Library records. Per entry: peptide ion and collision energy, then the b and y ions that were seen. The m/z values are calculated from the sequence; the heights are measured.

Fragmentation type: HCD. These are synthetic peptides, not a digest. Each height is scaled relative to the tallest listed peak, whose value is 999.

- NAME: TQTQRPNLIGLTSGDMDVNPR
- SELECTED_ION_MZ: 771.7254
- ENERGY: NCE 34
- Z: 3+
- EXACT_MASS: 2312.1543
#mass/charge|intensity|Ion
175.119|227|y1
230.114|363|b2
272.172|311|y2
331.161|42|b3
386.215|198|y3
413.712|147|b7^2
470.254|451|b8^2
485.283|619|y4
526.796|77|b9^2
555.307|153|b10^2
600.310|254|y5
615.321|152|b5
662.373|36|b12^2
731.350|434|y6
826.417|218|b7
846.377|299|y7
903.399|679|y8
939.501|461|b8
990.431|999|y9
1042.531|221|y19^2
1052.585|277|b9
1091.479|779|y10
1109.606|502|b10
1204.563|81|y11
1222.690|213|b11
1261.584|618|y12
1374.668|46|y13
//

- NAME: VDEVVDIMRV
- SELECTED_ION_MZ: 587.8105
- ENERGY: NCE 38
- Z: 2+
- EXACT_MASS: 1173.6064
#mass/charge|intensity|Ion
118.086|100|y1
215.103|899|b2
274.187|70|y2
344.145|739|b3
405.228|130|y3
443.214|110|b4
518.312|709|y4
633.339|939|y5
732.407|999|y6
831.476|410|y7
960.518|350|y8
1075.545|430|y9
//

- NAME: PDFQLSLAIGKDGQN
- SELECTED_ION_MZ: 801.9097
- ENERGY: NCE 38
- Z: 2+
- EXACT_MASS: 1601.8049
#mass/charge|intensity|Ion
133.061|240|y1
213.087|999|b2
360.155|450|b3
488.214|470|b4
561.263|150|y5
618.284|529|y6
688.330|80|b6
731.368|210|y7
802.405|280|y8
915.489|80|y9
1002.521|100|y10
1115.605|110|y11
//

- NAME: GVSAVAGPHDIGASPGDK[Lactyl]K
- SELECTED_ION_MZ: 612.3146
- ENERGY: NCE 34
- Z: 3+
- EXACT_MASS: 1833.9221
#mass/charge|intensity|Ion
147.113|410|y1
157.097|513|b2
244.129|201|b3
308.669|230|y5^2
315.166|225|b4
347.229|892|y2
462.256|86|y3
519.277|156|y4
598.799|138|y11^2
616.330|999|y5
647.325|160|y12^2
675.836|187|y13^2
703.362|350|y6
711.355|458|y14^2
760.889|404|y15^2
774.399|69|y7
796.407|251|y16^2
831.421|541|y8
839.923|315|y17^2
944.505|197|y9
1059.532|288|y10
1061.537|103|b12
1196.591|104|y11
1293.643|100|y12
1350.665|140|y13
//

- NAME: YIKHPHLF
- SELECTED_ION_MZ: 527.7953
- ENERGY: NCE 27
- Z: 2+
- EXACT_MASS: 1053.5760
#mass/charge|intensity|Ion
166.086|999|y1
277.155|240|b2
279.170|190|y2
388.714|180|b6^2
389.722|250|y6^2
445.256|629|b7^2
446.264|310|y7^2
513.282|400|y4
650.341|200|y5
776.420|260|b6
778.436|669|y6
//

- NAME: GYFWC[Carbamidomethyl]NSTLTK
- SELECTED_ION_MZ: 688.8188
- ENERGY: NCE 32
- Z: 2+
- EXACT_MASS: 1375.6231
#mass/charge|intensity|Ion
147.113|110|y1
221.092|330|b2
248.160|180|y2
361.245|100|y3
368.160|180|b3
412.203|20|y7^2
462.292|90|y4
505.242|110|y8^2
549.324|120|y5
554.240|50|b4
578.776|70|y9^2
663.367|300|y6
823.398|999|y7
1009.477|729|y8
1156.546|240|y9
//

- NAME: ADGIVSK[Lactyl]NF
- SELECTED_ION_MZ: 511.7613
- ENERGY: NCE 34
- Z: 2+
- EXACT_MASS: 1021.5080
#mass/charge|intensity|Ion
166.086|482|y1
187.071|488|b2
244.093|999|b3
280.129|330|y2
357.177|542|b4
456.245|139|b5
480.245|167|y3
543.277|50|b6
567.277|68|y4
666.346|206|y5
743.393|36|b7
779.430|25|y6
//

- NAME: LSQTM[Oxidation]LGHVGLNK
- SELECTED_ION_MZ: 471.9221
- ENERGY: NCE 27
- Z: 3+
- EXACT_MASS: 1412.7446
#mass/charge|intensity|Ion
147.113|70|y1
201.123|210|b2
261.156|90|y2
329.182|10|b3
334.198|20|y6^2
362.709|60|y7^2
374.240|20|y3
419.251|40|y8^2
431.261|170|y4
492.768|110|y9^2
530.330|100|y5
543.292|490|y10^2
577.265|20|b5
607.322|250|y11^2
634.327|20|b12^2
650.838|999|y12^2
667.389|60|y6
724.410|160|y7
837.494|100|y8
984.530|50|y9
1040.519|20|b10
1085.577|70|y10
//

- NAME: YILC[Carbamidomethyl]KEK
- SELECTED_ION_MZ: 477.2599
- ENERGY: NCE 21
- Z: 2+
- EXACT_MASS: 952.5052
#mass/charge|intensity|Ion
147.113|50|y1
276.155|20|y2
277.155|420|b2
339.186|70|y5^2
339.686|20|b5^2
390.239|30|b3
395.728|70|y6^2
404.250|20|y3
550.269|10|b4
564.281|180|y4
677.365|999|y5
678.364|300|b5
790.449|70|y6
807.407|60|b6
//

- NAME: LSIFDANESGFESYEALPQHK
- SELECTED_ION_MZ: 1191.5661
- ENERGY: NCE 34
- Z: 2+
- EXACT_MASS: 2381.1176
#mass/charge|intensity|Ion
147.113|23|y1
201.123|124|b2
284.172|315|y2
314.207|53|b3
412.230|27|y3
509.283|999|y4
576.303|30|b5
622.367|124|y5
693.404|90|y6
822.447|75|y7
890.425|44|b8
985.510|46|y8
1072.542|105|y9
1201.585|72|y10
1348.653|23|y11
1405.675|117|y12
1492.707|158|y13
1621.749|43|y14
1735.792|57|y15
1806.829|37|y16
1921.856|30|y17
//

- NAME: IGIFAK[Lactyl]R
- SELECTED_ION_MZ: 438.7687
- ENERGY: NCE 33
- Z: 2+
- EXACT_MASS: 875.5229
#mass/charge|intensity|Ion
171.113|213|b2
175.119|432|y1
284.197|34|b3
375.235|55|y2
446.272|326|y3
593.341|895|y4
706.425|187|y5
763.446|999|y6
//

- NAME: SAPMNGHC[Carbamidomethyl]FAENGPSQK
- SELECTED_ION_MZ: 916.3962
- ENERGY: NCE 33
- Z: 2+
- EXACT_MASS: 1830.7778
#mass/charge|intensity|Ion
147.113|228|y1
159.076|56|b2
275.171|107|y2
362.203|999|y3
//

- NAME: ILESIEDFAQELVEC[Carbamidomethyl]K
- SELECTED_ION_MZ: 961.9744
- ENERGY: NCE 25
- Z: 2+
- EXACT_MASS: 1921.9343
#mass/charge|intensity|Ion
147.113|60|y1
227.175|400|b2
307.143|300|y2
356.218|200|b3
436.186|559|y3
443.250|260|b4
535.254|360|y4
556.334|130|b5
648.339|200|y5
685.377|80|b6
740.853|20|y12^2
777.381|220|y6
784.369|20|y13^2
800.404|120|b7
848.890|130|y14^2
905.440|370|y7
947.472|80|b8
976.477|450|y8
1018.509|70|b9
1123.545|260|y9
1146.568|50|b10
1238.572|529|y10
1275.610|140|b11
1367.615|999|y11
1388.694|120|b12
1480.699|200|y12
1487.763|80|b13
1567.731|360|y13
1616.805|30|b14
1696.773|190|y14
//